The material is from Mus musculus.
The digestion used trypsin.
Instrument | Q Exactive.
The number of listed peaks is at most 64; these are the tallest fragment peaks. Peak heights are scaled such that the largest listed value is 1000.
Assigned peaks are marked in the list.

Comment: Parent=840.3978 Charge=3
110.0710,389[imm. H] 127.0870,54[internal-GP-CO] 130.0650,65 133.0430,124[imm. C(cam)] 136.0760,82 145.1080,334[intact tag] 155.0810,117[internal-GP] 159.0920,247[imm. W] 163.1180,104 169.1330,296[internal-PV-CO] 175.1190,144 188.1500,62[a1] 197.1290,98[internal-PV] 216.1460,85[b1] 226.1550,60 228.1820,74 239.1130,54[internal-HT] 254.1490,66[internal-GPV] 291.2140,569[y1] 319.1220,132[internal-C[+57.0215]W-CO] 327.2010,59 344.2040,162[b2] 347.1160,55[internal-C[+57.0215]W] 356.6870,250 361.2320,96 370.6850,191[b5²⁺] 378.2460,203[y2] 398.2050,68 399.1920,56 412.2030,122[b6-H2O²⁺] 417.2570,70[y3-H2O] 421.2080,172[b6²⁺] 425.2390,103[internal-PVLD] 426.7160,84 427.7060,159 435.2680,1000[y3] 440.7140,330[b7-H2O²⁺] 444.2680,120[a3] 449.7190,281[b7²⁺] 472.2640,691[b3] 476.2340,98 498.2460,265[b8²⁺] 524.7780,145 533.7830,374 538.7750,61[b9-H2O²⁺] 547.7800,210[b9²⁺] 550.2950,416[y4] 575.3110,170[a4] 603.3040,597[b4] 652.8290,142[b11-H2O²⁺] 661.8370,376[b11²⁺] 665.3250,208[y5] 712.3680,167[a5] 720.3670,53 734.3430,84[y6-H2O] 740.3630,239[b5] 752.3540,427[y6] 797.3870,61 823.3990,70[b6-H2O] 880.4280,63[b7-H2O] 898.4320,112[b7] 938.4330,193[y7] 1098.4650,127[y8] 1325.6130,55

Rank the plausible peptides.
[+144.1021]-AQQMHTGPVLDVC[+57.0215]WSDDGSK[+144.1021], probability 0.99